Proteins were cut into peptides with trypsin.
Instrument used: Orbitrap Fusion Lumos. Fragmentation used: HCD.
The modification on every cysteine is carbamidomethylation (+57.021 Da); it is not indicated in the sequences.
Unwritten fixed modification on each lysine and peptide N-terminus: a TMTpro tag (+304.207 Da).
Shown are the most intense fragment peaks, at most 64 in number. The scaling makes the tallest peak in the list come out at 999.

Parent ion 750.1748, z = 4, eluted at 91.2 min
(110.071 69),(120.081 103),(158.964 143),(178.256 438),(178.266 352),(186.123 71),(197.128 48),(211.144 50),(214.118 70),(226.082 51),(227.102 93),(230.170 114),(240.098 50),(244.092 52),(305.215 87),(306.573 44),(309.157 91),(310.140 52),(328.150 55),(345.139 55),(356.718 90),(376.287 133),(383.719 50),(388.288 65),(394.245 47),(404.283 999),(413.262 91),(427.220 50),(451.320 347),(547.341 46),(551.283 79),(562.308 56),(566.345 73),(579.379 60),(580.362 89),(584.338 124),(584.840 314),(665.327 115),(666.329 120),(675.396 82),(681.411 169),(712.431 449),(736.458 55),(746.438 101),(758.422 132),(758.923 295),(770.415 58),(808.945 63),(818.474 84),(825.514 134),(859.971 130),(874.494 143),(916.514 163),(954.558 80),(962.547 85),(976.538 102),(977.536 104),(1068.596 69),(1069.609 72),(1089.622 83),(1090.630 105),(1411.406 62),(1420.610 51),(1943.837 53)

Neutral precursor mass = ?
It is 2996.670 Da, since (m/z − 1.00728) × 4 gives that value.

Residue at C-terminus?
Lysine, symbol K.

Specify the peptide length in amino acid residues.
23 residues in total.

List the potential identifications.
VPPGGLENVLTTPETVLTGHTEK
Est. probability: 99%
Runners-up: none

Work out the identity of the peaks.
Imm-H at 110.071 | cleaved tag at 305.215 | internal-PPGG at 309.157 | internal-TPE-H2O at 310.140 | internal-TPE at 328.150 | a1 at 376.287 | b1 at 404.283 | internal-PETV at 427.220 | y1 at 451.320 | internal-PPGGLE at 551.283 | y2 at 580.362 | y3 at 681.411 | b5 at 712.431 | y11(2+) at 758.422 | y12(2+) at 808.945 | y4 at 818.474 | b6 at 825.514 | b7 at 954.558 | y6 at 976.538 | y6 M+1 at 977.536 | b8 at 1068.596 | y7 at 1089.622 | y7 M+1 at 1090.630